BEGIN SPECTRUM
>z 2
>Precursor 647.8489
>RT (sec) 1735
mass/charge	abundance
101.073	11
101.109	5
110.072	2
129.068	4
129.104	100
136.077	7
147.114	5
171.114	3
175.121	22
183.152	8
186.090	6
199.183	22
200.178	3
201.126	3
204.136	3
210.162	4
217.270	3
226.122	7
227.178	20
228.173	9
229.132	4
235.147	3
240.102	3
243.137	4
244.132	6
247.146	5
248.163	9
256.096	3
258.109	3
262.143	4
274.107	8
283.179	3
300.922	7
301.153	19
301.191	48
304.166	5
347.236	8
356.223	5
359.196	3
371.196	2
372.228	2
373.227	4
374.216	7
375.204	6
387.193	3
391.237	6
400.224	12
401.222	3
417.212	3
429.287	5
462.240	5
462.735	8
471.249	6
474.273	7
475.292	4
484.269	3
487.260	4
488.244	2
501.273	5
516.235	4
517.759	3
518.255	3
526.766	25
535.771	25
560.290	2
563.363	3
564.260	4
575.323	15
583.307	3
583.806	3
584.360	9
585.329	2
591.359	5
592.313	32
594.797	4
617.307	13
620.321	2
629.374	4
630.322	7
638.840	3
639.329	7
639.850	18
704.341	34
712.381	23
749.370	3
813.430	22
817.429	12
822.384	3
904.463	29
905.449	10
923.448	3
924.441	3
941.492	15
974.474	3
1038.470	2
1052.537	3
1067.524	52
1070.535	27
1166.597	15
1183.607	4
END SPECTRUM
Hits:
#1 KVYSLSGGEAQR (prob. 99%)
PTMs: none
Calculated monoisotopic mass: 1293.6677 Da
Error: +12.0 ppm
Intensity explained: 28%
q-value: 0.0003
Order taken from the database: G8-E9, A10-Q11
Annotation: immonium Q at 101.073 | a1 at 101.109 | immonium Y at 136.077 | y1 at 175.121 | a2 at 200.178 | b2-18 at 210.162 | b2 at 228.173 | internal GEA-18 at 240.102 | internal GEA at 258.109 | b3-18 at 373.227 | y3 at 374.216 | b3 at 391.237 | b10-17(2+) at 488.244 | y5 at 560.290 | a5 at 563.363 | y11(2+) at 583.806 | b5 at 591.359 | y6 at 617.307 | prec-18(2+) at 638.840 | prec-17(2+) at 639.329 | y7 at 704.341 | y8 at 817.429 | y9 at 904.463 | y10 at 1067.524 | y11 at 1166.597

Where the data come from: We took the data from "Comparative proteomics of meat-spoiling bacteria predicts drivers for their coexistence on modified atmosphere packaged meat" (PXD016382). Proteins were subjected to digestion with trypsin. Acquisition details: instrument Q Exactive HF-X, fragmentation HCD.